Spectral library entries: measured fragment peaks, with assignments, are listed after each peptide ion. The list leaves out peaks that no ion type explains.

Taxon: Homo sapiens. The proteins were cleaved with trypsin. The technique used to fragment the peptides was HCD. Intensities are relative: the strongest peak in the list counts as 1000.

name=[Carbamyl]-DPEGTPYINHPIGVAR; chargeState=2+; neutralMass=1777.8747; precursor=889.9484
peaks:
110.071 ; intensité 57 [H immonium]
175.119 ; intensité 189 [y1]
199.108 ; intensité 256 [int TP]
227.103 ; intensité 385 [int PE]
233.129 ; intensité 184 [int PY-CO]
246.156 ; intensité 125 [y2]
256.093 ; intensité 58 [b2]
261.124 ; intensité 247 [int PY]
284.124 ; intensité 449 [int PEG]
374.208 ; intensité 73 [int PYI]
385.136 ; intensité 69 [b3]
385.172 ; intensité 317 [int PEGT]
402.246 ; intensité 180 [y4]
442.157 ; intensité 80 [b4]
488.252 ; intensité 108 [int PYIN]
515.331 ; intensité 67 [y5]
595.356 ; intensité 84 [y6-NH3]
612.384 ; intensité 1000 [y6]
618.847 ; intensité 126 [y11++]
625.310 ; intensité 154 [int PYINH]
749.443 ; intensité 374 [y7]
846.460 ; intensité 71 [y8-NH3]
863.486 ; intensité 554 [y8]
976.570 ; intensité 265 [y9]
1139.634 ; intensité 144 [y10]
1219.661 ; intensité 92 [y11-NH3]
1236.686 ; intensité 928 [y11]
1394.755 ; intensité 94 [y13]
END
Match confidence: 0.99